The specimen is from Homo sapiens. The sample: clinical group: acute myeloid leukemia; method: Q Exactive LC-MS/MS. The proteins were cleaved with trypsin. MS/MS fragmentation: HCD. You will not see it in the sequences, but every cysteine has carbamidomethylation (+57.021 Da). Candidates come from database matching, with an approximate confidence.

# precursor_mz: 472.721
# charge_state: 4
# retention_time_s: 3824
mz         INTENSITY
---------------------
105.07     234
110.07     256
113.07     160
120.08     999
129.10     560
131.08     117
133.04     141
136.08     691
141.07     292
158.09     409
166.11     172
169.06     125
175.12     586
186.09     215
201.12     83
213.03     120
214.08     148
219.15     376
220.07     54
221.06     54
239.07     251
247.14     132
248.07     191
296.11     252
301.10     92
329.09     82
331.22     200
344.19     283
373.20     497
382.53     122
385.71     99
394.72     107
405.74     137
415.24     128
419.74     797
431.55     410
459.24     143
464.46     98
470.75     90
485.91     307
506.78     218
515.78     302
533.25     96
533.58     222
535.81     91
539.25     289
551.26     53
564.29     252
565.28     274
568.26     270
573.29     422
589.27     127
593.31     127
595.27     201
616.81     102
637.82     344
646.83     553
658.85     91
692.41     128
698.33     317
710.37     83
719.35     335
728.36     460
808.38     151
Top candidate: NASCYFDIEWRDRR
Probability: 0.99
Mods: only the fixed ones
Molecular formula: C81H118N26O25S
Calculated monoisotopic mass: 1886.8482 Da
Order not shown by the fragments: N1-A2, W10-D12
Peaks accounted for:
120.08 immonium F
133.04 immonium C(cam)
136.08 immonium Y
158.09 a2
166.11 y2^2+
169.06 b2-17
175.12 y1
186.09 b2
220.07 SC-28 internal
248.07 SC internal
331.22 y2
344.19 y7^3+
382.53 y8^3+
385.71 y5-18^2+
394.72 y5^2+
431.55 y9^3+
459.24 y6^2+
485.91 y10^3+
506.78 y7-18^2+
515.78 y7^2+
539.25 y11^3+
564.29 y8-18^2+
568.26 y12^3+
573.29 y8^2+
637.82 y9-18^2+
646.83 y9^2+
719.35 y10-18^2+
728.36 y10^2+
808.38 y11^2+